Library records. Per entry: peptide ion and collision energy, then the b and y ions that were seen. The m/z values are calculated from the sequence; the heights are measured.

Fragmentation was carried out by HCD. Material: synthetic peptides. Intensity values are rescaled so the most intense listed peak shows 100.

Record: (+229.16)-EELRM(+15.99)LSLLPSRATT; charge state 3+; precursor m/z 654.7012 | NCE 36
#1 [632.336,100] = y_6
#2 [488.255,80] = b_2
#3 [379.224,60] = b_4++
#4 [871.495,40] = b_13++
#5 [665.884,30] = b_9++
#6 [745.420,30] = y_7
#7 [316.672,20] = y_6++
#8 [359.213,20] = b_1
#9 [601.339,20] = b_3
#10 [609.342,20] = b_8++
#11 [858.504,20] = y_8
#12 [945.536,20] = y_9
#13 [120.066,10] = y_1
#14 [221.113,10] = y_2
#15 [535.283,10] = y_5

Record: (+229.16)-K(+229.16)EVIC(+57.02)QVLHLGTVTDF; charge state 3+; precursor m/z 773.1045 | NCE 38
#1 [658.394,100] = b_7++
#2 [608.860,89] = b_6++
#3 [714.936,79] = b_8++
#4 [358.739,24] = b_2++
#5 [544.831,19] = b_5++
#6 [464.815,14] = b_4++
#7 [408.273,12] = b_3++
#8 [783.466,11] = b_9++
#9 [166.086,9] = y_1
#10 [281.113,5] = y_2
#11 [716.471,5] = b_2
#12 [928.623,4] = b_4
#13 [1315.781,4] = b_7
#14 [1428.865,4] = b_8
#15 [294.218,3] = b_1++
#16 [815.539,3] = b_3
#17 [1216.712,3] = b_6
#18 [382.161,2] = y_3
#19 [868.518,2] = b_11++
#20 [1088.654,2] = b_5
#21 [840.008,1] = b_10++

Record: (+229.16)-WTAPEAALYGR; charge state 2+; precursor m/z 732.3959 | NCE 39
#1 [175.119,100] = y_1
#2 [588.334,99] = b_3
#3 [416.250,96] = b_1
#4 [517.297,87] = b_2
#5 [876.457,79] = y_8
#6 [1048.542,66] = y_10
#7 [650.362,64] = y_6
#8 [956.504,55] = b_7
#9 [814.430,48] = b_5
#10 [947.495,41] = y_9
#11 [885.467,36] = b_6
#12 [232.140,23] = y_2
#13 [395.204,19] = y_3
#14 [1069.588,19] = b_8
#15 [1289.673,16] = b_10
#16 [508.288,14] = y_4
#17 [579.325,11] = y_5
#18 [779.405,7] = y_7

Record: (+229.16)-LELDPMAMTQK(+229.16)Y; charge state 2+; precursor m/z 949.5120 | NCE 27
#1 [1198.616,100] = y_8
#2 [700.408,97] = b_4
#3 [858.975,24] = b_11++
#4 [1313.643,12] = y_9
#5 [472.297,11] = b_2
#6 [1555.770,10] = y_11
#7 [585.381,9] = b_3
#8 [343.254,8] = b_1
#9 [1426.727,8] = y_10
#10 [899.486,7] = y_5
#11 [539.339,6] = y_2
#12 [768.445,6] = y_4
#13 [928.501,6] = b_6
#14 [970.523,6] = y_6
#15 [999.538,5] = b_7
#16 [1130.579,4] = b_8
#17 [667.398,3] = y_3
#18 [1231.626,3] = b_9
#19 [1359.685,3] = b_10

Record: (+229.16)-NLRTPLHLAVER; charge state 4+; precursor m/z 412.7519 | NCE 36
#1 [462.795,100] = b_6++
#2 [474.267,98] = y_4
#3 [175.119,49] = y_1
#4 [531.325,44] = b_7++
#5 [587.351,43] = y_5
#6 [403.230,34] = y_3
#7 [357.727,17] = b_4++
#8 [924.583,15] = b_6
#9 [307.203,12] = b_3++
#10 [304.162,10] = y_2
#11 [406.253,10] = b_5++
#12 [344.213,9] = b_1
#13 [724.410,6] = y_6
#14 [354.552,5] = b_7+++
#15 [362.709,5] = y_6++
#16 [457.297,5] = b_2
#17 [613.398,3] = b_3
#18 [811.499,3] = b_5
#19 [623.385,2] = b_9++

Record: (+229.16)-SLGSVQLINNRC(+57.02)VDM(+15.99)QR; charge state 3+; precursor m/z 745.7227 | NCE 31
#1 [893.478,100] = b_14++
#2 [450.213,40] = y_3
#3 [801.467,22] = b_6
#4 [175.119,21] = y_1
#5 [914.551,15] = b_7
#6 [673.408,13] = b_5
#7 [574.340,11] = b_4
#8 [317.202,10] = b_1
#9 [706.415,9] = b_11++
#10 [835.964,7] = b_13++
#11 [903.441,6] = y_15++
#12 [1031.025,6] = b_16++
#13 [430.286,5] = b_2
#14 [786.430,5] = b_12++
#15 [1027.635,5] = b_8
#16 [303.178,4] = y_2
#17 [824.339,4] = y_6
#18 [959.983,4] = y_16++
#19 [966.995,4] = b_15++
#20 [487.308,3] = b_3
#21 [565.240,3] = y_4
#22 [547.745,1] = y_8++
#23 [831.414,1] = y_13++

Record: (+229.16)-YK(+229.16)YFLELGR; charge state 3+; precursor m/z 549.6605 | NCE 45
#1 [175.119,100] = y_1
#2 [530.815,94] = b_4++
#3 [345.224,84] = y_3
#4 [457.281,70] = b_3++
#5 [587.351,57] = y_5
#6 [375.749,35] = b_2++
#7 [393.234,33] = b_1
#8 [897.483,32] = y_7
#9 [734.420,28] = y_6
#10 [651.879,25] = b_6++
#11 [474.267,22] = y_4
#12 [232.140,21] = y_2
#13 [627.874,8] = y_8++
#14 [913.555,5] = b_3
#15 [750.491,4] = b_2
#16 [1060.623,4] = b_4
#17 [736.931,3] = b_8++
#18 [708.421,2] = b_7++

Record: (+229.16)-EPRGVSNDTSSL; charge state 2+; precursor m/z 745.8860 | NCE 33
#1 [542.783,100] = b_8++
#2 [680.339,33] = b_11++
#3 [359.213,29] = b_1
#4 [636.823,28] = b_10++
#5 [1132.559,23] = y_11
#6 [593.307,16] = b_9++
#7 [219.134,10] = y_2
#8 [485.269,4] = b_7++
#9 [1084.558,4] = b_8
#10 [1185.606,3] = b_9
#11 [1272.638,3] = b_10
#12 [132.102,2] = y_1
#13 [306.166,2] = y_3
#14 [612.367,2] = b_3
#15 [428.248,1] = b_6++
#16 [768.457,1] = b_5
#17 [969.531,1] = b_7

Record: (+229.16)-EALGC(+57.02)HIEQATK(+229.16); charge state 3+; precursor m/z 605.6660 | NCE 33
#1 [449.226,100] = b_6++
#2 [805.462,58] = y_5
#3 [760.386,49] = b_5
#4 [570.289,39] = b_8++
#5 [548.361,34] = y_3
#6 [676.419,32] = y_4
#7 [477.323,30] = y_2
#8 [505.768,26] = b_7++
#9 [634.319,22] = b_9++
#10 [376.276,14] = y_1
#11 [918.546,14] = y_6
#12 [897.445,13] = b_6
#13 [669.837,10] = b_10++
#14 [528.306,5] = y_7++
#15 [543.334,5] = b_3
#16 [430.250,3] = b_2
#17 [359.213,2] = b_1
#18 [720.361,1] = b_11++
#19 [728.893,1] = y_11++
#20 [1139.572,1] = b_8

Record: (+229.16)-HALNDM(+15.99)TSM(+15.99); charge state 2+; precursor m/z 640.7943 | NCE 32
#1 [166.053,100] = y_1
#2 [780.420,89] = b_5
#3 [390.714,84] = b_5++
#4 [253.085,77] = y_2
#5 [464.231,55] = b_6++
#6 [551.350,45] = b_3
#7 [665.393,43] = b_4
#8 [927.456,41] = b_6
#9 [438.266,36] = b_2
#10 [367.229,25] = b_1
#11 [1028.503,25] = b_7
#12 [514.755,20] = b_7++
#13 [354.133,16] = y_3
#14 [1115.535,9] = b_8
#15 [333.200,7] = b_4++
#16 [501.168,5] = y_4

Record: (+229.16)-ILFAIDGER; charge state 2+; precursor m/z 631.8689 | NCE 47
#1 [361.183,100] = y_3
#2 [175.119,66] = y_1
#3 [343.254,44] = b_1
#4 [456.338,33] = b_2
#5 [603.407,25] = b_3
#6 [674.444,17] = b_4
#7 [476.210,4] = y_4
#8 [807.400,4] = y_7
#9 [920.484,4] = y_8
#10 [304.162,3] = y_2
#11 [660.331,3] = y_6
#12 [589.294,2] = y_5
#13 [902.555,2] = b_6
#14 [787.528,1] = b_5

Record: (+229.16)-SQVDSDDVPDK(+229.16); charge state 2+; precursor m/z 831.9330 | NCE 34
#1 [376.276,100] = y_1
#2 [588.355,72] = y_3
#3 [976.442,43] = b_7
#4 [659.356,42] = b_4
#5 [687.424,40] = y_4
#6 [445.261,25] = b_2
#7 [1075.510,18] = b_8
#8 [317.202,17] = b_1
#9 [861.415,17] = b_6
#10 [802.451,15] = y_5
#11 [544.329,14] = b_3
#12 [1004.510,13] = y_7
#13 [1287.590,10] = b_10
#14 [1119.537,5] = y_8
#15 [491.303,4] = y_2
#16 [746.388,4] = b_5
#17 [917.478,2] = y_6
#18 [1218.605,2] = y_9